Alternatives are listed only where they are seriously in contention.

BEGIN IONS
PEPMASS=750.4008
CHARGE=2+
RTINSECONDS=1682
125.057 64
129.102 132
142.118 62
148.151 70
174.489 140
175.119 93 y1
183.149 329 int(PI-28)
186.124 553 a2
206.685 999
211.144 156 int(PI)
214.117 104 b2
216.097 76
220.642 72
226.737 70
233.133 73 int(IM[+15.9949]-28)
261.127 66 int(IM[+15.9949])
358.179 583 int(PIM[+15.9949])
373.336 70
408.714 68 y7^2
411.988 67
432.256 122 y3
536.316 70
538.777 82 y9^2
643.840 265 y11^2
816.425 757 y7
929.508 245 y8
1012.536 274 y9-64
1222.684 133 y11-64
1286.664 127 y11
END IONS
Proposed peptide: NVPIM[+15.9949]LPATDKER, 99%
PTMs: oxidation on M5
Monoisotopic mass: 1498.7814 Da
Precursor mass error: +3.8 ppm
Intensity explained: 68%
Cleavages seen: 6 of 12
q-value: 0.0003
Taxon: Pyrococcus furiosus
Precursor neutral mass: 1498.787 Da

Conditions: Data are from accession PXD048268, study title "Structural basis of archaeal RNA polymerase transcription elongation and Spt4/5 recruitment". The sample comes from Pyrococcus furiosus. Sample conditions: material: His-tag affinity eluate from cell lysate; genotype: His-tagged rpoD (RNA polymerase subunit D); treatment: pulldown bait: His-tagged RNA polymerase; time: 12 hours growth; medium: half-strength SME with yeast extract, peptone, pyruvate; setting: 95 °C, anaerobic. The protease used was trypsin. Instrument used: Q Exactive HF.